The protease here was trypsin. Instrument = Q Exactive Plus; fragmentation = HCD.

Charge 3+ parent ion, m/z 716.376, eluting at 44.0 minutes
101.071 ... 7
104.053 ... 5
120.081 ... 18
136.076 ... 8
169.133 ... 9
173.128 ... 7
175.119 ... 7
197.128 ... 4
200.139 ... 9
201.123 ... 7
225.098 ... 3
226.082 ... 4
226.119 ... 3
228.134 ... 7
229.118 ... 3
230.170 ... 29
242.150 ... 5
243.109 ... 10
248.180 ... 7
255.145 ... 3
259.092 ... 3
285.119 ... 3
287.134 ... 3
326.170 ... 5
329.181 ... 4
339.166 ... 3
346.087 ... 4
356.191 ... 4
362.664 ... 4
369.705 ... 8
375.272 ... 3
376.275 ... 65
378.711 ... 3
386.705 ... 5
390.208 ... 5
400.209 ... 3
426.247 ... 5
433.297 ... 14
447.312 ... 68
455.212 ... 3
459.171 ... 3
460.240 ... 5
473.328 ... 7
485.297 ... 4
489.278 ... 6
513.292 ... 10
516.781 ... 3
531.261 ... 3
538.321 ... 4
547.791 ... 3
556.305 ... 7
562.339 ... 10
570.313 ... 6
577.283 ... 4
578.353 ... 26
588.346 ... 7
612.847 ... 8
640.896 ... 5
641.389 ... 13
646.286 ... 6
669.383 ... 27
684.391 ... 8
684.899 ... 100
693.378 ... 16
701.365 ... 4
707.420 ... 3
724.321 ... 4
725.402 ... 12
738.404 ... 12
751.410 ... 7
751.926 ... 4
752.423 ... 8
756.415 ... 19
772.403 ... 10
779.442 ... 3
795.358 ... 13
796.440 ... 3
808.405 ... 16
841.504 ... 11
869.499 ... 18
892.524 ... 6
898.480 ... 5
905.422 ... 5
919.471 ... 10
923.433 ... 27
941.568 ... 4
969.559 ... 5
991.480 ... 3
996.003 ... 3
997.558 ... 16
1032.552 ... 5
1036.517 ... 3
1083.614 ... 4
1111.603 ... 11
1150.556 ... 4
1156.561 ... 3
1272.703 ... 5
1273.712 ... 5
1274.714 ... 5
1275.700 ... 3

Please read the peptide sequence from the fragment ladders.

Since the precursor at m/z 716.376 has charge 3+, its neutral mass is 2146.106 Da.

y ladder (C-terminus first), start = water + proton (19.018):
y1 376.275: +357.257 = K(+229.16)
y2 447.312: +71.037 = A
y3 578.353: +131.041 = M
y4 693.378: +115.025 = D
y5 808.405: +115.027 = D
y6 923.433: +115.028 = D
y7 1036.517: +113.084 = L/I
y8 1150.556: +114.039 = N
From: last y ion; to: whole peptide (MH+); difference: 996.56 = residues left unassigned

b series from the N-terminal end, starting value H+ (1.007):
b ion 400.209: +399.202 = residues left unassigned
b ion 513.292: +113.083 = L/I
b ion 570.313: +57.021 = G
b ion 669.383: +99.070 = V
b ion 756.415: +87.032 = S
b ion 869.499: +113.084 = L/I
b ion 997.558: +128.059 = Q
b ion 1111.603: +114.045 = N

Together the steps give <399.202>LGVSLQNLDDDMAK[TMT6plex], with each open stretch written as its mass. Each L may be isoleucine.

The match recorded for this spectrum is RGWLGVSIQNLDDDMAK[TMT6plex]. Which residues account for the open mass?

The gap of 399.202 is RGW, calculated 399.202.
Peptide mass: 2146.104 Da (calculated).

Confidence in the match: firm, 99%
Marked peaks: 101.071 imm. Q, 104.053 imm. M, 173.128 int SI-CO, 200.139 int NL-CO, 201.123 int SI, 228.134 int NL, 229.118 int LD, 230.170 intact tag, 242.150 int IQ, 243.109 int QN, 329.181 int SIQ, 346.087 int DDD, 356.191 int IQN, 369.705 b7-H2O++, 376.275 y1, 378.711 b7++, 400.209 b3, 426.247 b8-H2O++, 447.312 y2, 459.171 int LDDD, 485.297 a4, 513.292 b4, 547.791 b10-NH3++, 556.305 b10++, 570.313 b5, 578.353 y3, 612.847 b11++, 641.389 a6, 669.383 b6, 693.378 y4, 738.404 b7-H2O, 756.415 b7, 808.405 y5, 841.504 a8, 869.499 b8, 905.422 y6-H2O, 923.433 y6, 969.559 a9, 996.003 y16++, 997.558 b9, 1036.517 y7, 1111.603 b10, 1150.556 y8